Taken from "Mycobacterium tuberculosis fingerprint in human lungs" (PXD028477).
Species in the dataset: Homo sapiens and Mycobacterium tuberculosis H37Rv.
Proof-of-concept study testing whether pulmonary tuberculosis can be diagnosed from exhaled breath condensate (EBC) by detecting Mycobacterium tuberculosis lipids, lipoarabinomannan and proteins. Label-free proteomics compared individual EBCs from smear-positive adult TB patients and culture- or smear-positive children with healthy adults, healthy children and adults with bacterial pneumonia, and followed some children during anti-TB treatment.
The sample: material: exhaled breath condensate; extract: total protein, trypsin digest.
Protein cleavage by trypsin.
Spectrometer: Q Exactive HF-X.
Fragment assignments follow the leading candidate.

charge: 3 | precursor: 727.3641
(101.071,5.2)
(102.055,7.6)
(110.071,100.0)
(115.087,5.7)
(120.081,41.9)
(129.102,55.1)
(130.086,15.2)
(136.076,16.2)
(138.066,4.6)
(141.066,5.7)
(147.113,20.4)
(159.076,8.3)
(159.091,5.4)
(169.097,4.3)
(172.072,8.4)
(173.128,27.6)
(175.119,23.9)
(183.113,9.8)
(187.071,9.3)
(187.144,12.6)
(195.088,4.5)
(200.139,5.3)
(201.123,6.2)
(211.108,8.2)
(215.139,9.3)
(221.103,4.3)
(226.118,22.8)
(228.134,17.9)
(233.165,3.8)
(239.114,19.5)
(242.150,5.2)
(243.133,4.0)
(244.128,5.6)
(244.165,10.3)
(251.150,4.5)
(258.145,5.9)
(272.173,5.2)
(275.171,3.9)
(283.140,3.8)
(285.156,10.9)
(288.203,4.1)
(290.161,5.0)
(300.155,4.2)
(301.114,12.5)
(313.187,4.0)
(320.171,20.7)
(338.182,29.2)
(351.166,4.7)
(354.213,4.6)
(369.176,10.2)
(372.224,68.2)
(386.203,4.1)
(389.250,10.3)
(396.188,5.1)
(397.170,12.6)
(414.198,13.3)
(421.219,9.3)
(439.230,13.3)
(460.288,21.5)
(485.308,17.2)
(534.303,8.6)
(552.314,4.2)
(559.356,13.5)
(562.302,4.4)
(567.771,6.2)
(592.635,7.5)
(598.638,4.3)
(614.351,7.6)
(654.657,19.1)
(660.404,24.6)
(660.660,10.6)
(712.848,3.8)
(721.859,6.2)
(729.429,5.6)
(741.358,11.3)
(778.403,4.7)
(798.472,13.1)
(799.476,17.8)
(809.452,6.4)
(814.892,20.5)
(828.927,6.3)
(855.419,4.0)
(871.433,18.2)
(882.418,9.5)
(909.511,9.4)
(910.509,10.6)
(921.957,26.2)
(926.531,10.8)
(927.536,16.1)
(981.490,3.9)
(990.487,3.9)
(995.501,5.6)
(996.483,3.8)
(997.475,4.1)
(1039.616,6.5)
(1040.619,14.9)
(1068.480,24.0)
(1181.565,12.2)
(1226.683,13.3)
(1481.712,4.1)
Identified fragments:
175.12: y1 +R
288.20: y2 +L
389.25: y3 +T
460.29: y4 +A
559.36: y5 +V
660.40: y6 +T
1068.48: y7 +C(gsh)
1181.57: y8 +L
712.85: y10^2 +DK
1481.71: y11 +G
741.36: y11^2
814.89: y12^2 +F
921.96: y14^2 +TL
990.49: y15^2 +H
660.66: y15^3
201.12: b2 +SL
338.18: b3 +H
439.23: b4 +T
552.31: b5 +L
871.43: b8 +FGD
372.22: y3-NH3
981.49: y15-H2O^2
183.11: b2-H2O
320.17: b3-H2O
421.22: b4-H2O
534.30: b5-H2O
173.13: a2
187.14: int TL-CO
215.14: int TL
221.10: int HT-H2O
239.11: int HT
244.13: int DK
251.15: int LH
110.07: immonium H
120.08: immonium F
Best hit: SLHTLFGDKLC(gsh)TVATLR, high, 90%
Mods: glutathionylation on C11; Molecular formula: C93H154N26O30S2; Mass error: -2.8 ppm; Backbone bonds with an ion: 15 of 16; Source protein: Albumin (ALB, P02768); Residues: 89-105